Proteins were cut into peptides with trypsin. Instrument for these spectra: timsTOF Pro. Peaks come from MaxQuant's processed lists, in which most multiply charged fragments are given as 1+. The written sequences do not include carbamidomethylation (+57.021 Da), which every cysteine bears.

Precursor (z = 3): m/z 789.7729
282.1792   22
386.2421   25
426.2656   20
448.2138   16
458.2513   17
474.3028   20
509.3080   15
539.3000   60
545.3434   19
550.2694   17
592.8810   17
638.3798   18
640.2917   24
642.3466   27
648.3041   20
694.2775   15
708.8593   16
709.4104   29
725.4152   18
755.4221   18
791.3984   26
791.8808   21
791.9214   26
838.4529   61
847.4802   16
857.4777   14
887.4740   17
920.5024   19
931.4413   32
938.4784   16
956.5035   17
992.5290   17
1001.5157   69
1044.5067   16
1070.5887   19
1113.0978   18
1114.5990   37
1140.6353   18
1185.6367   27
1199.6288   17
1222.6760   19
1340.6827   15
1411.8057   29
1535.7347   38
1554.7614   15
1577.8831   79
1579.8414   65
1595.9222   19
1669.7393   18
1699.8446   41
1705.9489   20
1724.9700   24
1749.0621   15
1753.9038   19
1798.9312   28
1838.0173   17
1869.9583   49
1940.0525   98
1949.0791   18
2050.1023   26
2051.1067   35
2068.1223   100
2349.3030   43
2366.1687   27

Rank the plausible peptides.
LSVQTNEAILLALYEAVHLNR, very high, 99%

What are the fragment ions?
* 539.3000 = y4
* 709.4104 = y6
* 838.4529 = y7
* 1001.5157 = y8
* 1114.5990 = y9
* 1185.6367 = y10
* 1411.8057 = y12
* 1595.9222 = y14
* 1724.9700 = y15
* 1940.0525 = y17
* 2068.1223 = y18
* 956.5035 = b9
* 2050.1023 = y18-H2O
* 2051.1067 = y18-NH3
* 282.1792 = b3-H2O

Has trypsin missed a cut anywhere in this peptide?
No.

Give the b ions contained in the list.
b9.

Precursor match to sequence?
Computed m/z 789.7725, giving +0.5 ppm error.

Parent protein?
Armadillo-like helical domain-containing protein 3 (Armh3, Q6PD19), residues 290 to 310.